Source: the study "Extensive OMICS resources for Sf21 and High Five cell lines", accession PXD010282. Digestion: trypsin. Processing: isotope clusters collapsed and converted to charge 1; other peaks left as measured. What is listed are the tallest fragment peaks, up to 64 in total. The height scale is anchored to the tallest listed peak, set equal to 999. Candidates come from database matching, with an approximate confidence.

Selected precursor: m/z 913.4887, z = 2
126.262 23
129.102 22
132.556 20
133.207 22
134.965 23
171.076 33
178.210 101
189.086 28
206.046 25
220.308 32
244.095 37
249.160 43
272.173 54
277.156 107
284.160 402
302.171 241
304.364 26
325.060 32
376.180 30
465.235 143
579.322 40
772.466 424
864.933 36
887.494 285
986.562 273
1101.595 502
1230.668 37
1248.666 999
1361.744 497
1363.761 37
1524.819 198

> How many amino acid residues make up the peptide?
Length: 16 residues.

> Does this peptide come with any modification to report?
None to report.

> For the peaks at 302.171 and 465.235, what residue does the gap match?
The distance between the peaks is 163.064, which fits the residue mass of tyrosine (Y), 163.063.

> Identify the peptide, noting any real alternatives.
STLYLFDVDGTLTKPR
Confidence: 99%
Alternatives: none

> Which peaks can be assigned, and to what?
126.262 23 none
129.102 22 none
132.556 20 none
133.207 22 none
134.965 23 none
171.076 33 b2-H2O
178.210 101 none
189.086 28 b2
206.046 25 none
220.308 32 none
244.095 37 none
249.160 43 internal LY-CO
272.173 54 y2
277.156 107 internal LY
284.160 402 b3-H2O
302.171 241 b3
304.364 26 none
325.060 32 none
376.180 30 none
465.235 143 b4
579.322 40 none
772.466 424 y7
864.933 36 none
887.494 285 y8
986.562 273 y9
1101.595 502 y10
1230.668 37 none
1248.666 999 y11
1361.744 497 y12
1363.761 37 none
1524.819 198 y13